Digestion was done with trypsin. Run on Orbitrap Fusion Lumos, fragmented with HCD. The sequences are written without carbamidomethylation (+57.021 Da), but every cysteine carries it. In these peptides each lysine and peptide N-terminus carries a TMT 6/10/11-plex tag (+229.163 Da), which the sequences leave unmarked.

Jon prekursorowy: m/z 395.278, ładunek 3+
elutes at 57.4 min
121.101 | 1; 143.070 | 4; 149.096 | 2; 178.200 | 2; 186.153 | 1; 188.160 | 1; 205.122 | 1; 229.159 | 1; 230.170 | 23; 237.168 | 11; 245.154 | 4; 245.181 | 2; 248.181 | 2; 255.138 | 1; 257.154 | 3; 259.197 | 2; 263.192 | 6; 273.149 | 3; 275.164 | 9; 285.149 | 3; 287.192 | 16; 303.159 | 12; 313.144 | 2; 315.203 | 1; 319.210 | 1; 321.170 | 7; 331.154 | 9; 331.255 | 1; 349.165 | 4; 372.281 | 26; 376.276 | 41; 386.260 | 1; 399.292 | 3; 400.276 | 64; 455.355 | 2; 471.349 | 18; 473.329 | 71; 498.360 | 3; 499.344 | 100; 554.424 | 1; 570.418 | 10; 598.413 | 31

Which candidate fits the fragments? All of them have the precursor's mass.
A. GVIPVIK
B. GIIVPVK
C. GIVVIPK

Which one? C, GIVVIPK.

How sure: highly likely
Alternatives: GLVVLPK (less likely)
Peak assignments for the leading candidate: y1 +K at 376.276; y2 +P at 473.329; y2++ at 237.168; b1 +G at 287.192; b2 +I at 400.276; b3 +V at 499.344; b4 +V at 598.413; a1 at 259.197; a2 at 372.281; a3 at 471.349; a4 at 570.418; intact tag at 230.170